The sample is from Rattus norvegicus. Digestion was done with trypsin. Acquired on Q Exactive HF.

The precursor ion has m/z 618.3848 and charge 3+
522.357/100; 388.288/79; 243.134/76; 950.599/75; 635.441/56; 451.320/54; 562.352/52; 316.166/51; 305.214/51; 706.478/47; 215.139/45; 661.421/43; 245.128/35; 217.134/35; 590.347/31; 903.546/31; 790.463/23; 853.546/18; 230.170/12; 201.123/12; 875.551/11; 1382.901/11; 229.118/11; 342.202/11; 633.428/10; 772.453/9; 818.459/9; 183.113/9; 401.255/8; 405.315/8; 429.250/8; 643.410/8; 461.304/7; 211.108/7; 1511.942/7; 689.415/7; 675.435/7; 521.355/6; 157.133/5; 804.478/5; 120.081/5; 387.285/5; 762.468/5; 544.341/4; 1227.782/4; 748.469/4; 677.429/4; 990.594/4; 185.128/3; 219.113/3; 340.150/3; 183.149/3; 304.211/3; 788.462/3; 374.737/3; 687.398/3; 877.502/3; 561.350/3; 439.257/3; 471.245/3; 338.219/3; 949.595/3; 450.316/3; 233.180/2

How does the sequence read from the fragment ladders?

A precursor at m/z 618.3848 with charge 3+ means a neutral mass of 1852.133 Da.

y series, C-terminal end first, starting from the mass of water plus a proton (19.018):
y1 451.320: +432.302 = K(+304.21)
y2 522.357: +71.037 = A
y3 635.441: +113.084 = L/I
y4 706.478: +71.037 = A
y5 853.546: +147.068 = F
y6 950.599: +97.053 = P
y7 1382.901: +432.302 = K(+304.21)
y8 1511.942: +129.041 = E
From the end of the y ladder to the whole peptide (MH+): 341.20 = residues left unassigned

b ladder, read from the N-terminal end, beginning with a proton (1.007):
b2 243.134: +242.127 = a gap that could be E + L/I
b3 342.202: +99.068 = V
b4 471.245: +129.043 = E
b5 903.546: +432.301 = K(+304.21)

Partial sequence: [gap 242.127]VEK[+304.2071]PFALAK[+304.2071]. Leu and Ile weigh the same, so both are written L.

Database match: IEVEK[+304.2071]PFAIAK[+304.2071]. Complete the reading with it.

242.127: IE, 242.127 by calculation
Its calculated mass is 1852.132 Da, and the precursor gives 1852.133.

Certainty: 99%
Explained peaks: 120.08 (imm. F) | 157.13 (int(AI-CO)) | 185.13 (int(AI)) | 201.12 (int(EV-CO)) | 211.11 (int(EV-H2O)) | 215.14 (a2) | 217.13 (int(PF-CO)) | 219.11 (int(FA)) | 229.12 (int(EV)) | 243.13 (b2) | 245.13 (int(PF)) | 305.21 (cleaved tag) | 316.17 (int(PFA)) | 342.20 (b3) | 429.25 (int(PFAI)) | 451.32 (y1) | 471.25 (b4) | 522.36 (y2) | 544.34 (int(EK[+304.2071]-H2O)) | 562.35 (int(EK[+304.2071])) | 635.44 (y3) | 643.41 (int(VEK[+304.2071]-H2O)) | 661.42 (int(VEK[+304.2071])) | 677.43 (int(K[+304.2071]PF)) | 706.48 (y4) | 748.47 (int(K[+304.2071]PFA)) | 790.46 (int(EVEK[+304.2071])) | 853.55 (y5) | 875.55 (a5) | 903.55 (b5) | 950.60 (y6) | 1382.90 (y7) | 1511.94 (y8)